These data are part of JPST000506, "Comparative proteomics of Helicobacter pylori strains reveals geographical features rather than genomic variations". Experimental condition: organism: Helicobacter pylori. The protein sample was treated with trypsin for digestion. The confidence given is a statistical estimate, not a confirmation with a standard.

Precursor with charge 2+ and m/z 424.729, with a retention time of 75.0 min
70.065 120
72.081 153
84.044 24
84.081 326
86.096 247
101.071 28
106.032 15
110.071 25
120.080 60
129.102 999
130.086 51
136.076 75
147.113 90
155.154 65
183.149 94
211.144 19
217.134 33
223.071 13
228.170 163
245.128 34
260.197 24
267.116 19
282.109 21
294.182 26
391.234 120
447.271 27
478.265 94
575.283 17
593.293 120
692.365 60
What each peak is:
70.07  imm P
72.08  imm V
84.08  imm K-17
120.08  imm F
129.10  a1
130.09  y1-17
147.11  y1
217.13  int. PF-28
228.17  a2
245.13  int. PF
294.18  y2
391.23  y3
478.27  y4
575.28  y5-18
593.29  y5
692.37  y6
Proposed sequence: [Carbamidomethyl]-VVDSPFK (prob. 85%)
Mods: carbamidomethylation on the N-terminus
Chemical formula: C39H61N9O12
Monoisotopic mass: 847.4440 Da
Intensity explained: 78%
Bonds covered: 6 of 6
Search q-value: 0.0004
Source protein: Small ribosomal subunit protein bS18 (rpsR, P66459)
Location: 77-83
Observed mass: 847.443 Da
Order not fixed by the main ion series: none